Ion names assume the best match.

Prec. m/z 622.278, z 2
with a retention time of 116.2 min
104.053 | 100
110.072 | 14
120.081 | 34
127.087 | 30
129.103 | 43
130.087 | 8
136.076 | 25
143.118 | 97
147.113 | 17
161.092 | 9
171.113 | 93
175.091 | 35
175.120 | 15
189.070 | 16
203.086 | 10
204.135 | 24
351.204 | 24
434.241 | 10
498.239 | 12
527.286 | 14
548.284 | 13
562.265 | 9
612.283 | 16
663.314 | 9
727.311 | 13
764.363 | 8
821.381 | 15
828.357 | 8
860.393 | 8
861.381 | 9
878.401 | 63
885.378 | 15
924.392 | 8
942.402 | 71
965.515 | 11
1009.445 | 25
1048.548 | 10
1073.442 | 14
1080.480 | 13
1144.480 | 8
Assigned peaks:
| m/z | ion |
|---|---|
| 104.05 | Imm-M |
| 143.12 | a2 |
| 171.11 | b2 |
| 942.40 | y9 |
| 878.40 | y9-64 |
| 129.10 | y1-18 |
| 175.09 | internal AM-28 |
| 120.08 | Imm-F |
| 1009.45 | y10-64 |
| 204.14 | y2 |
| 351.20 | y3 |
| 147.11 | y1 |
| 189.07 | internal MG |
| 612.28 | y5 |
| 821.38 | y8-64 |
| 885.38 | y8 |
| 1073.44 | y10 |
| 548.28 | y5-64 |
| 1080.48 | y11-64 |
| 727.31 | y6 |
| 498.24 | y4 |
| 434.24 | y4-64 |
| 203.09 | internal AM |
| 663.31 | y6-64 |
| 130.09 | y1-17 |
| 828.36 | y7 |
| 924.39 | y9-18 |
| 764.36 | y7-64 |
| 1144.48 | y11 |
Candidates: {"VAMGGTDNM[+15.9949]FGK": "very high"}
Intensity explained: 84% | Cleavages seen: 11 of 11 | Neutral mass: 1242.541 Da

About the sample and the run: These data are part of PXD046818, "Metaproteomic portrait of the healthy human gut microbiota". Proteins were digested with trypsin. Fragmentation was carried out by HCD, with orbitrap as the instrument.